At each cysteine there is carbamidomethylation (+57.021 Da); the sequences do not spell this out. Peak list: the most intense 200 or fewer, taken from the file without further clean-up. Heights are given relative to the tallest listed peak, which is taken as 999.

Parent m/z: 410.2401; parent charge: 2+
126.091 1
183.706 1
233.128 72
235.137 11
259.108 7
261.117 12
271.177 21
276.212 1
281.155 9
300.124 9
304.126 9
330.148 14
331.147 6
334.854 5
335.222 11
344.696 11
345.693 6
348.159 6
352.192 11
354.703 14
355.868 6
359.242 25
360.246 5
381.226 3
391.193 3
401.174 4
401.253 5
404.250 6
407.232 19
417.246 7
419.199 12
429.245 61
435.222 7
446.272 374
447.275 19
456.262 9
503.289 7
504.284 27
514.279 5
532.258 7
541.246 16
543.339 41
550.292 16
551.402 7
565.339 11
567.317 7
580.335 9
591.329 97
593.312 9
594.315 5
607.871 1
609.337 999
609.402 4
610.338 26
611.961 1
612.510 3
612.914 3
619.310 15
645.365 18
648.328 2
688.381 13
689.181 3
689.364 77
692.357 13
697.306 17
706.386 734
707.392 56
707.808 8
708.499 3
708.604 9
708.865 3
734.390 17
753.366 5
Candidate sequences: {"IPYSALR": 0.99}
Molecular formula: C38H62N10O10
Error: +0.7 ppm
Backbone bonds with an ion: 5 of 6
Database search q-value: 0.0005
From protein: Carbohydrate family 9 binding domain-like (SAMN05444388_101140, A0A1M5FWE4)
Precursor neutral mass: 818.466 Da
Order not shown by the fragments: A5-L6
Ion assignments: 359.24 [y3]; 446.27 [y4]; 609.34 [y5]; 706.39 [y6]; 645.37 [b6]; 271.18 [y2-NH3]; 429.25 [y4-NH3]; 591.33 [y5-H2O]; 688.38 [y6-H2O]; 689.36 [y6-NH3]; 344.70 [y6-H2O 2+]; 330.15 [internal PYS-H2O]; 348.16 [internal PYS]; 435.22 [internal YSAL]; 360.25 [y3 isotope]; 447.28 [y4 isotope]; 610.34 [y5 isotope]; 707.39 [y6 isotope]

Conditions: The sample was prepared from Flavobacterium johnsoniae. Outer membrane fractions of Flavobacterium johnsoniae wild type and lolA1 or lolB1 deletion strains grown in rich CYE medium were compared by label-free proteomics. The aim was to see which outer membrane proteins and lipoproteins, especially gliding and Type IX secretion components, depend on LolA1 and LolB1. The sample was digested using trypsin. Data were collected on timsTOF Pro.